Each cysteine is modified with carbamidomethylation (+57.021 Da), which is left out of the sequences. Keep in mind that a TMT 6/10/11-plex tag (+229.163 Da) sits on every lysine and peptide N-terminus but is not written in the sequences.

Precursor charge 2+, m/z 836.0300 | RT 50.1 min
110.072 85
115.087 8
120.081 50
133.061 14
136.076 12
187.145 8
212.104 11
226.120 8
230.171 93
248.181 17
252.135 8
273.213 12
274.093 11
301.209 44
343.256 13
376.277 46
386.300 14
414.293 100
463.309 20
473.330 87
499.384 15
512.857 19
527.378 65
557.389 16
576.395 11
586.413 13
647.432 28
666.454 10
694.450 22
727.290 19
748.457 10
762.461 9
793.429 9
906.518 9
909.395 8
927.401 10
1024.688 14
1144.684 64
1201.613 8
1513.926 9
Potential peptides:
1. ALIPTALDALSK: 0.50
2. ALLPTALDALSK: 0.50
Measured neutral mass: 1670.045 Da
Explained peaks (first sequence): 376.28 is y1 +K | 463.31 is y2 +S | 576.40 is y3 +L | 647.43 is y4 +A | 762.46 is y5 +D | 1144.68 is y9 | 301.21 is b1 +A | 414.29 is b2 +L | 527.38 is b3 +I | 273.21 is a1 | 386.30 is a2 | 499.38 is a3 | 230.17 is intact tag

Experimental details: Source organism: Homo sapiens. Sample details: run type: fraction series; material: synovial tissue; mixed groups: rheumatoid arthritis pools and osteoarthritis pools; extract: high pH reversed-phase peptide fraction. The digesting enzyme was trypsin. Instrument = Q Exactive; fragmentation = HCD.